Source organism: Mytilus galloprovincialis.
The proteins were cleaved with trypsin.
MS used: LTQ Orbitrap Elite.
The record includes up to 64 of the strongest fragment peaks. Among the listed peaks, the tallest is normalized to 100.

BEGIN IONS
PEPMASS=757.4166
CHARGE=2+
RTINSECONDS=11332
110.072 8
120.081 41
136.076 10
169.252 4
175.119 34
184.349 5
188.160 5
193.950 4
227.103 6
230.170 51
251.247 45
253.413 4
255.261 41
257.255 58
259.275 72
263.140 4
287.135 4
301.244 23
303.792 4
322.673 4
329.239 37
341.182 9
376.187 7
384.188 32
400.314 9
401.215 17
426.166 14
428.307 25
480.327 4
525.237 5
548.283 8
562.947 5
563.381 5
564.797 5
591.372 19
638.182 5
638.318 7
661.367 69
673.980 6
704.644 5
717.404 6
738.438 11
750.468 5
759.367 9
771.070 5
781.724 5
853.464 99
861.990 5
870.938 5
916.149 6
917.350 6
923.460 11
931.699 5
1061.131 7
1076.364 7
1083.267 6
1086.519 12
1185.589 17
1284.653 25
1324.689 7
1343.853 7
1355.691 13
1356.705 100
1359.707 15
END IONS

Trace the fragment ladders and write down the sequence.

Precursor m/z = 757.4166, charge = 2+, neutral mass = 1512.819 Da.

y ladder, read from the C-terminal end, beginning with water plus a proton (19.018):
y1 175.119: +156.101 = R
y3 401.215: +226.096 = a gap that fits E + P (order open)
y4 548.283: +147.068 = F
y5 661.367: +113.084 = L/I
y7 923.460: +262.093 = a gap that fits D + F, or M + M (order open)
y8 1086.519: +163.059 = Y
y9 1185.589: +99.070 = V
Mass difference, last y ion to MH+: 328.24 = V with the terminal +229.16

Reading the b ions from the N-terminus, with a proton (1.007) as the start:
b1 329.239: +328.232 = V with the terminal +229.16
b2 428.307: +99.068 = V
b3 591.372: +163.065 = Y
b4 738.438: +147.066 = F
b5 853.464: +115.026 = D

Putting the steps together: (tmt)-VVYFDLF{226.096}R. This is not a full sequence. Read L as L or I.

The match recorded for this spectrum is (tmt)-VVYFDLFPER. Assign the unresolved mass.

226.096 = PE (calculated 226.095)
Whole peptide: calculated 1512.818 Da, measured 1512.819.

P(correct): 99%
Assigned peaks:
120.08 → Imm-F
136.08 → Imm-Y
175.12 → y1
227.10 → internal PE
230.17 → intact tag
263.14 → internal VY
287.14 → y2-NH3
301.24 → a1
322.67 → y5-NH3 2+
329.24 → b1
376.19 → internal FDL
384.19 → y3-NH3
400.31 → a2
401.22 → y3
426.17 → internal YFD
428.31 → b2
525.24 → internal VYFD
548.28 → y4
563.38 → a3
591.37 → b3
661.37 → y5
738.44 → b4
759.37 → y6-NH3
853.46 → b5
923.46 → y7
1086.52 → y8
1185.59 → y9